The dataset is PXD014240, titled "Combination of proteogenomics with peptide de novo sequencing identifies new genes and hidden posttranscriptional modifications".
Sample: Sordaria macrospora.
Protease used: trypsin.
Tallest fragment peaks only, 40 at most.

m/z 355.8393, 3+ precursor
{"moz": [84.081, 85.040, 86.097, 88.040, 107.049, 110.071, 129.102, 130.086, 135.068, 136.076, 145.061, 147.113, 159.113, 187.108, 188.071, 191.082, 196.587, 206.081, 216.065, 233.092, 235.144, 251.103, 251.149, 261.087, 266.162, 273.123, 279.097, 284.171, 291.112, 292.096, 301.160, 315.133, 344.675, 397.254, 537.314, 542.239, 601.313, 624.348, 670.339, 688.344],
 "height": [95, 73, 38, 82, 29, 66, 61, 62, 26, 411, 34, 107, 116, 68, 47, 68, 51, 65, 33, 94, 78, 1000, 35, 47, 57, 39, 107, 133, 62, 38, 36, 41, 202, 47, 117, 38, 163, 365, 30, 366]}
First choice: DYVSGM(+15.99)IHK, 99%
Formula: C46H72N12O15S | Mass error: -0.0 ppm | Share of listed intensity explained: 84% | Cleavages seen: 6 of 8 | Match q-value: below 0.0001 | Species: Sordaria macrospora | Residues the ladder does not order: D1-Y2, G5-M6
Identified fragments: 147.113: y1, 284.171: y2, 397.254: y3, 601.313: y5, 301.160: y5 2+, 688.344: y6, 344.675: y6 2+, 279.097: b2, 129.102: y1-H2O, 130.086: y1-NH3, 266.162: y2-H2O, 537.314: y5-CH4SO, 624.348: y6-CH4SO, 670.339: y6-H2O, 261.087: b2-H2O, 88.040: a1, 251.103: a2, 145.061: internal SG, 159.113: internal VS-CO, 187.108: internal VS, 251.149: internal IH, 292.096: internal SGM(+15.99), 84.081: imm K-NH3, 86.097: imm L/I, 110.071: imm H, 136.076: imm Y